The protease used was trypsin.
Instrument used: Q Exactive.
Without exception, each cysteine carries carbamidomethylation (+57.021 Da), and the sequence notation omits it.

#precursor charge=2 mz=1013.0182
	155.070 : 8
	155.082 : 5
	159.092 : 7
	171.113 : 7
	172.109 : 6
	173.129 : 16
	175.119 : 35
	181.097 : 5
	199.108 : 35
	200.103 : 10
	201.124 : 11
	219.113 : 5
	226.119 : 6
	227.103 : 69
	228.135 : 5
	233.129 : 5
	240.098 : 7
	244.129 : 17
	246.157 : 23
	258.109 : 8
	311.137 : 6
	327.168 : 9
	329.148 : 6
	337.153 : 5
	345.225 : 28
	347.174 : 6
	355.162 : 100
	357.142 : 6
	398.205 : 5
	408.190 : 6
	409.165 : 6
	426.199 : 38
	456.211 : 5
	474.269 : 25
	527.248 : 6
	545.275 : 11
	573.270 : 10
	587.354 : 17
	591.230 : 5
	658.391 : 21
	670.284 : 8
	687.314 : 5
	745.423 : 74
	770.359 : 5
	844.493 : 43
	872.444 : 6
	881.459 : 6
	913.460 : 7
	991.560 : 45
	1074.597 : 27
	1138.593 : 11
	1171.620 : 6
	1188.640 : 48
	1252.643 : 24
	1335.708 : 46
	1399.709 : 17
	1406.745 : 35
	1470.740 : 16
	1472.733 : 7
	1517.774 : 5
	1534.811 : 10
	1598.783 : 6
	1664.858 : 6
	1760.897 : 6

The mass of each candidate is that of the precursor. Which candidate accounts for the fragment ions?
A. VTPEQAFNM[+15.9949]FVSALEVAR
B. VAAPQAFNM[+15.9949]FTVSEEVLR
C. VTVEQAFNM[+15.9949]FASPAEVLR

A, that is, VTPEQAFNM[+15.9949]FVSALEVAR. b and y ions matched: 14 for A, 2 for B and 3 for C.

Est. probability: 90%
Explained peaks:
355.16,internal-PEQ
745.42,y(7)+
1188.64,y(11)-CH4SO+
1335.71,y(12)-CH4SO+
991.56,y(9)+
844.49,y(8)+
426.20,internal-PEQA
175.12,y(1)+
1406.75,y(13)-CH4SO+
345.23,y(3)+
1074.60,y(10)-CH4SO+
474.27,y(4)+
1252.64,y(11)+
246.16,y(2)+
658.39,y(6)+
1399.71,y(12)+
587.35,y(5)+
173.13,a(2)+
1470.74,y(13)+
1138.59,y(10)+
201.12,b(2)+
573.27,internal-PEQAF
1534.81,y(14)-CH4SO+
347.17,internal-QAF
329.15,internal-EQA
311.14,internal-EQA-H2O
1760.90,y(16)-CH4SO+
456.21,internal-TPEQ
687.31,internal-PEQAFN
337.15,internal-PEQ-H2O